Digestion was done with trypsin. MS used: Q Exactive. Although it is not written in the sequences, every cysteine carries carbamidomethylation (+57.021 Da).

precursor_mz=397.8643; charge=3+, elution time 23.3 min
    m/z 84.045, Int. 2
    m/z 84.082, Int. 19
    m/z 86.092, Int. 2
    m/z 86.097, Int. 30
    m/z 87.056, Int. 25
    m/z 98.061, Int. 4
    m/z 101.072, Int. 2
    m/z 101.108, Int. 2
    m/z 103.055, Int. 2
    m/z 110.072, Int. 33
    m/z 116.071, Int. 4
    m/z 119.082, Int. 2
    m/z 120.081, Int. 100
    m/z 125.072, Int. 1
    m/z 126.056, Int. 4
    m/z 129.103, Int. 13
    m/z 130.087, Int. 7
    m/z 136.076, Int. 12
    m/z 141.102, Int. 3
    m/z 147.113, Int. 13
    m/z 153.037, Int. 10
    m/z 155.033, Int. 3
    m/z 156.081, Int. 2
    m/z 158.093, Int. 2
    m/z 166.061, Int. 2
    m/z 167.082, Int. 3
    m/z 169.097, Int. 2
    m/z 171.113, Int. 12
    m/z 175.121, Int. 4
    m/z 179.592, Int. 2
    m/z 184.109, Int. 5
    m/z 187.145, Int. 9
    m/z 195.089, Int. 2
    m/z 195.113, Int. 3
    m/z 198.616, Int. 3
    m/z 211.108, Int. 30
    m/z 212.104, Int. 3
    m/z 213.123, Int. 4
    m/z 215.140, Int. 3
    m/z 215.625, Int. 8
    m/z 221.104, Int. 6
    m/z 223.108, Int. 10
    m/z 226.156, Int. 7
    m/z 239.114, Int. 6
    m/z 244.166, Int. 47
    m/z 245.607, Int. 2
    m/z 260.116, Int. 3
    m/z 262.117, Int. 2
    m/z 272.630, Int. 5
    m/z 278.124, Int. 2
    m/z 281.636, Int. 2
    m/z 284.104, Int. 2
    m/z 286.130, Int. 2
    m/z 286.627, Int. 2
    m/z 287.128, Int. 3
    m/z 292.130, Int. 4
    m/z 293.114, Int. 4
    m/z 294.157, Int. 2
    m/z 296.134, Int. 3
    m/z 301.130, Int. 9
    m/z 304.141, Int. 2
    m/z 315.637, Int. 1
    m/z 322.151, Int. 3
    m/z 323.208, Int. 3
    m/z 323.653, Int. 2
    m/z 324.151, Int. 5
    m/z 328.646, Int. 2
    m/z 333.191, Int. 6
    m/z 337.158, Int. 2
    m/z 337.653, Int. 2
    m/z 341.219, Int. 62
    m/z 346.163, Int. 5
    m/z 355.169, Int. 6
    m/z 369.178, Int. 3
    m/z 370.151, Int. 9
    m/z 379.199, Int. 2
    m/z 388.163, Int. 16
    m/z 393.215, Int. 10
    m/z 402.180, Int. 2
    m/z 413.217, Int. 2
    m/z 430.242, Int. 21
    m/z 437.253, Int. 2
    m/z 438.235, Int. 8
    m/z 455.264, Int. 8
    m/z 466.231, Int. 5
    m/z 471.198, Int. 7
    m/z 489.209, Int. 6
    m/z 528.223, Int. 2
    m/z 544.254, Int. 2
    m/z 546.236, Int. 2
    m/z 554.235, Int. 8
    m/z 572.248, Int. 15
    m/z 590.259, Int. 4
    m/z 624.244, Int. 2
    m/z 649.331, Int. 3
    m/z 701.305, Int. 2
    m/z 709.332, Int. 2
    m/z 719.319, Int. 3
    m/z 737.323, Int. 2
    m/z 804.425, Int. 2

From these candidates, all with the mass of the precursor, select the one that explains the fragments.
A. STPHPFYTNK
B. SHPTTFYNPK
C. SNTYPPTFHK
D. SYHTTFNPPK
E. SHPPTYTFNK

D
Per candidate, the matched b and y ions number 2 for A, 4 for B, 1 for C, 10 for D and 2 for E.

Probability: 0.99
What each peak is: {"84.082": "K-17 immonium", "87.056": "N immonium", "101.108": "K immonium", "110.072": "H immonium", "120.081": "F immonium", "129.103": "y1-18", "130.087": "y1-17", "136.076": "Y immonium", "147.113": "y1", "171.113": "y3^2", "184.109": "internal NP-28", "195.113": "internal PP", "212.104": "internal NP", "221.104": "internal HT-18", "223.108": "a2", "226.156": "y2-18", "239.114": "internal HT", "244.166": "y2", "262.117": "internal FN", "286.627": "b5-18^2", "301.130": "internal YH", "323.208": "y3-18", "341.219": "y3", "370.151": "b3-18", "388.163": "b3", "402.180": "internal YHT", "437.253": "y4-18", "438.235": "y4-17", "455.264": "y4", "471.198": "b4-18", "489.209": "b4", "572.248": "b5-18", "590.259": "b5", "709.332": "a6", "719.319": "b6-18", "737.323": "b6", "804.425": "y7"}